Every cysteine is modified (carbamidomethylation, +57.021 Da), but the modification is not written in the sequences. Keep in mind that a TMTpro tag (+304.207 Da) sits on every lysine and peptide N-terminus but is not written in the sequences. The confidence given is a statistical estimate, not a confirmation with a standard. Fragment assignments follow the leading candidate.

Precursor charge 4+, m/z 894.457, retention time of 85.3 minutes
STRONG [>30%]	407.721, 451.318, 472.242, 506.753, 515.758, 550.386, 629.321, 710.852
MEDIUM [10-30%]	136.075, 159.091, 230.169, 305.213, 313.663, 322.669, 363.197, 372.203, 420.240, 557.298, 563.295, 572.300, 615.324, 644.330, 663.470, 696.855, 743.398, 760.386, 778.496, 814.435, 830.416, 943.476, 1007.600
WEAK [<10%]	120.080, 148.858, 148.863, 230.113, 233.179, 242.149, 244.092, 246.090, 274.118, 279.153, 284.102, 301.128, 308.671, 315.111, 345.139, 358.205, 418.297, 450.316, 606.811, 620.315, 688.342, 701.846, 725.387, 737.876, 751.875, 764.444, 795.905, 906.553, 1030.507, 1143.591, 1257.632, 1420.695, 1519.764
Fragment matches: 451.318 = y1 +K; 550.386 = y2 +V; 663.470 = y3 +L; 778.496 = y4 +D; 906.553 = y5 +Q; 1007.600 = y6 +T; 420.240 = b1 +D; 557.298 = b2 +H; 279.153 = b2^2; 644.330 = b3 +S; 322.669 = b3^2; 743.398 = b4 +V; 372.203 = b4^2; 814.435 = b5 +A; 407.721 = b5^2; 943.476 = b6 +E; 472.242 = b6^2; 1030.507 = b7 +S; 515.758 = b7^2; 1143.591 = b8 +L; 572.300 = b8^2; 1257.632 = b9 +N; 629.321 = b9^2; 1420.695 = b10 +Y; 710.852 = b10^2; 1519.764 = b11 +V; 760.386 = b11^2; 795.905 = b12^2 +A; 313.663 = b3-H2O^2; 725.387 = b4-H2O; 363.197 = b4-H2O^2; 506.753 = b7-H2O^2; 563.295 = b8-H2O^2; 620.315 = b9-H2O^2; 701.846 = b10-H2O^2; 751.875 = b11-NH3^2; 830.416 = b13-H2O^2; 230.113 = int. QT; 242.149 = int. LQ; 244.092 = int. QD; 246.090 = int. NM; 274.118 = int. SW; 301.128 = int. WN; 345.139 = int. TQD; 136.075 = Y immonium; 159.091 = W immonium; 305.213 = whole tag
Ranked matches:
1. DHSVAESLNYVASWNMSMLQTQDLVK, probability 99%
Mods: only the fixed ones
Molecular formula: C144[13C]14H250N36[15N]4O49S2
Calculated mass: 3573.8093 Da
Intensity explained: 89%
Bond coverage: 18 of 25
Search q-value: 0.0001
Protein match: Delta(3,5)-Delta(2,4)-dienoyl-CoA isomerase, mitochondrial (ECH1, Q13011)
Position in protein: 284-309
Precursor neutral mass: 3573.799 Da

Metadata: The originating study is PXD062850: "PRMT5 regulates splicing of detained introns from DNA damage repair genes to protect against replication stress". The biological material was derived from Homo sapiens. Urea lysis, reduction and alkylation, chloroform-methanol precipitation, LysC/trypsin digestion, TMT labelling, basic pH reversed-phase fractionation (96 concatenated to 24, 12 analysed), LC-MS/MS on Orbitrap Eclipse. The sample: material: Merkel cell carcinoma cells. Cleavage enzyme: trypsin. How were the spectra acquired? On Orbitrap Eclipse, using HCD.